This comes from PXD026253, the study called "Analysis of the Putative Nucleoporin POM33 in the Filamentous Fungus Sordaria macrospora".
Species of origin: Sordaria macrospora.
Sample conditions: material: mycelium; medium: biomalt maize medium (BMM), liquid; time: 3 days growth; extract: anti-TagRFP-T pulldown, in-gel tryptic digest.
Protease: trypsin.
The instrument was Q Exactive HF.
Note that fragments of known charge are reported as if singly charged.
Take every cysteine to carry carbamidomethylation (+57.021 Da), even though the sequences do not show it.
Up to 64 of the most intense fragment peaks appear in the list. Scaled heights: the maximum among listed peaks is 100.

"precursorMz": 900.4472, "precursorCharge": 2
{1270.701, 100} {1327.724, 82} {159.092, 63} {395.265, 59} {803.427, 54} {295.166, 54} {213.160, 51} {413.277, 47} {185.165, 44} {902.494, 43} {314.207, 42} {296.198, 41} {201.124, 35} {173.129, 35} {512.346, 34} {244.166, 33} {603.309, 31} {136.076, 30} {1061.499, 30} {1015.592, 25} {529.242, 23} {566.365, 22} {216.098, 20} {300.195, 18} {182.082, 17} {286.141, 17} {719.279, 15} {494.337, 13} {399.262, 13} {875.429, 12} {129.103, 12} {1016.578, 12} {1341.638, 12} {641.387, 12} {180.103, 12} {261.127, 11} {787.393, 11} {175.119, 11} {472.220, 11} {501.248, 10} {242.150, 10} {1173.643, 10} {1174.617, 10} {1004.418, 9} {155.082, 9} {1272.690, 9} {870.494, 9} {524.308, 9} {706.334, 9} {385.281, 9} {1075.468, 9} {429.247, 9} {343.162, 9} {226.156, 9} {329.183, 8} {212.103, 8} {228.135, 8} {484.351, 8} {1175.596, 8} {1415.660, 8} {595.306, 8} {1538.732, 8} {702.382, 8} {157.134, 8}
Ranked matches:
1) IVTVVEQTM(ox)DGTSGALY (prob. 0.99)
PTMs: oxidation on M9
Molecular formula: C77H126N18O29S
Bond coverage: 8 of 16
From protein: Dihydroxyacetone kinase (SMACR_02626, A0A8S9A4M4)
Location: 477-493
Species: Sordaria macrospora
Measured neutral mass: 1798.880 Da
Termini: one end was not made by the enzyme
Order not shown by the fragments: I1-V2, Q7-T8, M9-A15
Peak annotations:
395.265 → b4-H2O
295.166 → y2
213.160 → b2
413.277 → b4
185.165 → a2
314.207 → b3
296.198 → b3-H2O
512.346 → b5
136.076 → immonium Y
216.098 → int. SGA
300.195 → int. VTV
182.082 → y1
494.337 → b5-H2O
399.262 → int. VTVV
641.387 → b6
242.150 → int. GAL
870.494 → b8
385.281 → a4
329.183 → int. SGAL
484.351 → a5